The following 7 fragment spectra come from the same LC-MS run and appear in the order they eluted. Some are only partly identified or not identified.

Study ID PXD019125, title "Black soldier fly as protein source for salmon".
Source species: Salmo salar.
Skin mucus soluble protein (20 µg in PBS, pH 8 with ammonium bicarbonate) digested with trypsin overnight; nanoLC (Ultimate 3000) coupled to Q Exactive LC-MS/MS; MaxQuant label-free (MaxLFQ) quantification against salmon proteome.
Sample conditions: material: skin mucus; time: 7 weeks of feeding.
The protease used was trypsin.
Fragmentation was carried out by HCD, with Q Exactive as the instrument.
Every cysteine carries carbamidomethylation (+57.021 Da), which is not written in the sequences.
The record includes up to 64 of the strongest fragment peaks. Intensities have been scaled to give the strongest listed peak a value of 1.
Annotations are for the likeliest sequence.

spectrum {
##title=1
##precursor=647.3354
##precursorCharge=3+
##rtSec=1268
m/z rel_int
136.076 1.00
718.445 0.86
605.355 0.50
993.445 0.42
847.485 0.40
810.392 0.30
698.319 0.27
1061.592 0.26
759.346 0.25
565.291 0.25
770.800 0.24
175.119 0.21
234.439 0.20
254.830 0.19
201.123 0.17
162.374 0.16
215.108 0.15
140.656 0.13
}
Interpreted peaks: {"136.076": "Imm-Y", "201.123": "y(2)-17", "605.355": "y(6)", "718.445": "y(7)", "759.346": "b(6)", "847.485": "y(8)", "993.445": "b(8)"}
Putative peptide: KLENCNYAVELGKTTAK at M+1
Match probability: 90%
Matched intensity: 60% | Source protein: Plastin-3 (LOC106603334, A0A1S3RKM1) | Order not fixed by the main ion series: K1-N6, Y7-A8, G12-K17

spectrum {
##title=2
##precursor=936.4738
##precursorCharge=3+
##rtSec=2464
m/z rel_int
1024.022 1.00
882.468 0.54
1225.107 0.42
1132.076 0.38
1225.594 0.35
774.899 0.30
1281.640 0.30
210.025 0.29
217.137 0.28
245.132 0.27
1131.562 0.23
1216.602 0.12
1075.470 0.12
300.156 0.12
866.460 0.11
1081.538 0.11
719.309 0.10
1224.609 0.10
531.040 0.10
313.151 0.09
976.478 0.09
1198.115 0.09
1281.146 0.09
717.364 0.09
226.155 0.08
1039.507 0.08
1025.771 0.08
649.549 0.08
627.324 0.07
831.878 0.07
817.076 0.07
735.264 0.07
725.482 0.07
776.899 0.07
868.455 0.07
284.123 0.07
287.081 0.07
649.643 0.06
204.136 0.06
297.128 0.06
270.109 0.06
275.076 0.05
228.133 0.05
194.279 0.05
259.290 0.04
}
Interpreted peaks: {"217.137": "a(2)", "226.155": "internal-KP", "245.132": "b(2)", "284.123": "internal-PAD", "300.156": "internal-LGE", "313.151": "internal-TNP", "627.324": "b(6)-18", "717.364": "y(13)-18^2", "774.899": "y(14)^2", "866.460": "y(7)", "882.468": "y(16)^2", "1024.022": "y(19)^2", "1131.562": "y(21)^2", "1224.609": "y(23)^2", "1225.107": "y(23)^2+i", "1281.146": "y(24)^2", "1281.640": "y(24)^2+i"}
Putative peptide: LMLGETNPADSKPGSIRGDFCITLGR at M+2
Match probability: 70%
Next best: LMLGETN(deam)PADSKPGSIRGDFCITLGR at M+1 - 20%
The 1 Da shift has two readings: isotope or deamidation.
Source protein: Nucleoside diphosphate kinase (NDKA, B5XCJ8)

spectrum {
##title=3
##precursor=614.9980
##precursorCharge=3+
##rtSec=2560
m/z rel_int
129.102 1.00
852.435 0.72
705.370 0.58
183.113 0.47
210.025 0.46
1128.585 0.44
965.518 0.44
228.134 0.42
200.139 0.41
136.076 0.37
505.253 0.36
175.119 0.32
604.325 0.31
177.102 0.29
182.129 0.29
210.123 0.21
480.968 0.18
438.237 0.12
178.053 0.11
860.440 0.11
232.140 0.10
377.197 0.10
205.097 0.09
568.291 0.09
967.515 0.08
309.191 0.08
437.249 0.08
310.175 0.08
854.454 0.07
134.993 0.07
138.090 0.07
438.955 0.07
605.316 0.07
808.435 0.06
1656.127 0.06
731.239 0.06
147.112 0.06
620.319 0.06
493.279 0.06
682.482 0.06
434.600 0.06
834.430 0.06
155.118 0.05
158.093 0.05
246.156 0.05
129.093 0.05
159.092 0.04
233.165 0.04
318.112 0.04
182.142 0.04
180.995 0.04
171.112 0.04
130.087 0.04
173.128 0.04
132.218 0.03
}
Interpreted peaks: {"136.076": "Imm-Y", "158.093": "y(1)-17", "171.112": "internal-VA", "175.119": "y(1)", "200.139": "a(2)", "210.123": "b(2)-18", "228.134": "b(2)", "246.156": "y(2)", "309.191": "b(3)-18", "310.175": "b(3)-17", "377.197": "y(3)", "437.249": "b(5)-18", "438.237": "b(5)-17", "505.253": "y(4)", "568.291": "b(6)-18", "604.325": "y(5)", "705.370": "y(6)", "834.430": "b(15)^2", "852.435": "y(7)", "860.440": "b(8)-17", "965.518": "y(8)", "1128.585": "y(9)"}
Putative peptide: QVVAGMKYIFTVQMAR at M+1
Match probability: 99%
Matched intensity: 56% | Source protein: Cystatin (CYT, B5X6A6) | Order not fixed by the main ion series: Q1-V2, V3-K7

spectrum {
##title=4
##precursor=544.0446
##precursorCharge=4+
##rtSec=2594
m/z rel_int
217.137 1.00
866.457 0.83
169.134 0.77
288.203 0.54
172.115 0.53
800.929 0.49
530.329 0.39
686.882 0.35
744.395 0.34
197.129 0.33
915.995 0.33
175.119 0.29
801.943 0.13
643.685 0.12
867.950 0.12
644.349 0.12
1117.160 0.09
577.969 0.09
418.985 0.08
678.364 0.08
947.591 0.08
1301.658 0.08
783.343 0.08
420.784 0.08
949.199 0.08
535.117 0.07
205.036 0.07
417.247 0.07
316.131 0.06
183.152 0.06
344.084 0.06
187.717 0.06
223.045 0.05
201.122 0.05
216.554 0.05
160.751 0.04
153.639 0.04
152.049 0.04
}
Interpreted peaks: {"169.134": "internal-PV-28", "175.119": "y(1)", "197.129": "internal-PV", "217.137": "a(2)", "288.203": "y(2)", "417.247": "y(3)", "530.329": "y(4)", "577.969": "y(14)^3", "678.364": "y(11)-17^2", "686.882": "y(11)^2", "744.395": "y(12)^2", "800.929": "y(13)^2", "866.457": "y(14)^2", "915.995": "y(15)^2"}
Putative peptide: MLPVMLDKLRTDNDLELR at M+1
Match probability: 99%
Matched intensity: 73% | Source protein: Plakophilin-3 isoform X1 (LOC106561813, A0A1S3KSG0) | Order not fixed by the main ion series: M1-P3, K8-D14

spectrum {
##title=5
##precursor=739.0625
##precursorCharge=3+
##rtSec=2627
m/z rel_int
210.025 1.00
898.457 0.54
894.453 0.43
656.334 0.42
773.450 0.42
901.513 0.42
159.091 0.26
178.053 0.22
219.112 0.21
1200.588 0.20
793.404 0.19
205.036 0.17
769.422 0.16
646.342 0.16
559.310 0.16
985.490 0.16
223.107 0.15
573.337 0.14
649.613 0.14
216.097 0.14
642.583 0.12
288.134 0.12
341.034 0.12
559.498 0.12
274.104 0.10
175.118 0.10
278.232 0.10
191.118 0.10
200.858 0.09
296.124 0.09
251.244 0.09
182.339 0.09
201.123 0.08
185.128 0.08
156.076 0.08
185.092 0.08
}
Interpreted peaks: {"573.337": "y(5)", "656.334": "b(6)", "769.422": "b(7)", "773.450": "y(7)", "898.457": "b(8)", "901.513": "y(8)", "985.490": "b(9)", "1200.588": "b(11)"}
Putative peptide: AAERDLIESSQLQSLLNAQK at M+1
Match probability: 90%
Matched intensity: 34% | Source protein: Envoplakin (LOC106564908, A0A1S3L7U5) | Order not fixed by the main ion series: A1-L6, S10-Q11, S14-L15, L16-K20

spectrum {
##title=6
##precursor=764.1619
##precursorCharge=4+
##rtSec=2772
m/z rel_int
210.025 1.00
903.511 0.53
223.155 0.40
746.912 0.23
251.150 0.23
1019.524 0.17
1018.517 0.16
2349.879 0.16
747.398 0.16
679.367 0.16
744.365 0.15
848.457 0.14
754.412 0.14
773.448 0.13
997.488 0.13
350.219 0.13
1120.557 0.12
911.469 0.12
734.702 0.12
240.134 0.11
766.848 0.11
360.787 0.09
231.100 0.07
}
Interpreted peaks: {"223.155": "a(2)", "251.150": "b(2)", "350.219": "b(3)", "679.367": "b(6)", "746.912": "b(14)^2", "903.511": "y(7)", "1018.517": "y(8)", "1019.524": "y(8)+i"}
Putative peptide: HIVLESGKEILTGDVGTTIADPYLHFVK at M+1
Match probability: 60%
Next best: something unlisted - 40%

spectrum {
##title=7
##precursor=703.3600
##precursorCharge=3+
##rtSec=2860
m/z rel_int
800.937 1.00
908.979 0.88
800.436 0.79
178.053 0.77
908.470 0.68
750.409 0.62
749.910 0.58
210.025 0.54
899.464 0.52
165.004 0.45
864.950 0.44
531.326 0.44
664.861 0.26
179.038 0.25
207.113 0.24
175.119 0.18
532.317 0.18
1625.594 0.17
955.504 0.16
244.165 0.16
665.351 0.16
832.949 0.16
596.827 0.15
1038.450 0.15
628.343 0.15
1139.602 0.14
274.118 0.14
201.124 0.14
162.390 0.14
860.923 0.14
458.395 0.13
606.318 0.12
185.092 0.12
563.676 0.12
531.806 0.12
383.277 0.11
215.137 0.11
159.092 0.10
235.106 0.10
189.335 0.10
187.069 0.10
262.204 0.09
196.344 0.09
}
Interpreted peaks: {"175.119": "y(1)", "274.118": "b(3)-18", "531.326": "y(5)", "531.806": "y(9)^2", "628.343": "y(6)-18", "664.861": "y(11)^2", "749.910": "y(13)^2", "750.409": "y(13)^2+i", "800.436": "y(14)^2", "800.937": "y(14)^2+i", "864.950": "y(15)^2", "899.464": "y(16)-18^2", "908.470": "y(16)^2", "908.979": "y(16)^2+i"}
Putative peptide: GSFSETGIHEFLRDLSVGR at M+1
Match probability: 90%
Matched intensity: 56% | Source protein: Protein disulfide-isomerase A6 (PDIA6, B5X291) | Order not fixed by the main ion series: G1-F3, G7-I8, H9-E10, F11-D14, L15-G18